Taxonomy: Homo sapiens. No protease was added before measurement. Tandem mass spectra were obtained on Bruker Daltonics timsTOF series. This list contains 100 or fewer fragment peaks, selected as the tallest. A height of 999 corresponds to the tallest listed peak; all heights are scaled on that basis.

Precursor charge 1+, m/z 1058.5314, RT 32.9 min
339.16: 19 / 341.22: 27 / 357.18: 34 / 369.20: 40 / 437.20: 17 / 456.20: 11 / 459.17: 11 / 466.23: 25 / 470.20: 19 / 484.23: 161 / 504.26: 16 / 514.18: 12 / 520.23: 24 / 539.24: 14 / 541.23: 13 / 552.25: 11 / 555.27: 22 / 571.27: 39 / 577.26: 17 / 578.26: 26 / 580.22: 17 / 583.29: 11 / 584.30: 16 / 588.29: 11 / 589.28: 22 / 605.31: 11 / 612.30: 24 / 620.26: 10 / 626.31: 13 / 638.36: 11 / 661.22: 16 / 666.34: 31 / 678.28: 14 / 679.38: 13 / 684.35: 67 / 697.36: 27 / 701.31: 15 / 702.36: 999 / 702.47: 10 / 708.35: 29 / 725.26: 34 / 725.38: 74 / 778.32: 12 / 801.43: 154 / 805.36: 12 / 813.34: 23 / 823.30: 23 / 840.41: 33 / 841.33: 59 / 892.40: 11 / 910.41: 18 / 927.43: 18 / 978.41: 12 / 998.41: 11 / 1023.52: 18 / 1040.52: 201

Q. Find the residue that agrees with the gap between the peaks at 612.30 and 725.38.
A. A gap of 113.08 fits leucine or isoleucine (L/I), residue mass 113.08.

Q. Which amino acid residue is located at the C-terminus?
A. Leucine or isoleucine, written L/I.

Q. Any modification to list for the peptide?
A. Negative.

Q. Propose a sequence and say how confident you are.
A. QEVPTGLDSI
Estimated confidence: 99%
Runners-up: none close

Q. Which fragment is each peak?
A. [(702.36, "y7"), (1040.52, "parent-18"), (484.23, "int(PTGLD)"), (801.43, "y8"), (725.38, "b7"), (684.35, "y7-18"), (369.20, "int(PTGL)"), (571.27, "int(PTGLDS)"), (357.18, "b3"), (840.41, "b8"), (708.35, "b7-17"), (612.30, "b6"), (555.27, "b5"), (927.43, "b9"), (910.41, "b9-17"), (584.30, "a6"), (504.26, "y5"), (605.31, "y6")]

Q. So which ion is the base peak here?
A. Peak m/z 702.36 -> y7: the last 7 residues (PTGLDSI), charge 1+.

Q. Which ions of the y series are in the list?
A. y5, y6, y7 and y8.

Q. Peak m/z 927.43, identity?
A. m/z 927.43 corresponds to b9, i.e. the first 9 residues (QEVPTGLDS), charge 1+.

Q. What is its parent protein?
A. Protein C-ets-2 (ETS2, P15036), residues 50 to 59.